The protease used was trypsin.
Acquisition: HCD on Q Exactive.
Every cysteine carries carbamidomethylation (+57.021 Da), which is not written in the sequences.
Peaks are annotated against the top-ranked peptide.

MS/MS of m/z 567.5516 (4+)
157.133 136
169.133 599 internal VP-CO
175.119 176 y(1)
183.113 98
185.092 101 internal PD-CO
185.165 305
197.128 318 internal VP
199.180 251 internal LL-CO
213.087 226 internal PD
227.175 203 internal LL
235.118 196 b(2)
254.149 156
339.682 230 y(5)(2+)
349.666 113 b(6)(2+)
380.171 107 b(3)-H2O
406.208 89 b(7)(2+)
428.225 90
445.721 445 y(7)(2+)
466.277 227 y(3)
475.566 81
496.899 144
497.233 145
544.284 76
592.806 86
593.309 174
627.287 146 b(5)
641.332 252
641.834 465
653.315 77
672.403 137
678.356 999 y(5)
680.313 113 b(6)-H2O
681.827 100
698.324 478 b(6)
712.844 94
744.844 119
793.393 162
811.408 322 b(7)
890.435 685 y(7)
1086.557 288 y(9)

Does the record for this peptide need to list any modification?
No modifications to list.

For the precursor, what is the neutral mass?
Mass (neutral) 2266.177 Da, computed as (m/z − 1.00728) × 4.

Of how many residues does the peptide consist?
20 residues in total.

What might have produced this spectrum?
HPYTQALLSAVPVPDPDYKR [99%]

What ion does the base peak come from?
It is y(5) at m/z 678.356: the last 5 residues (PDYKR), charge 1+.

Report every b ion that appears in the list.
b2, b5, b6 and b7.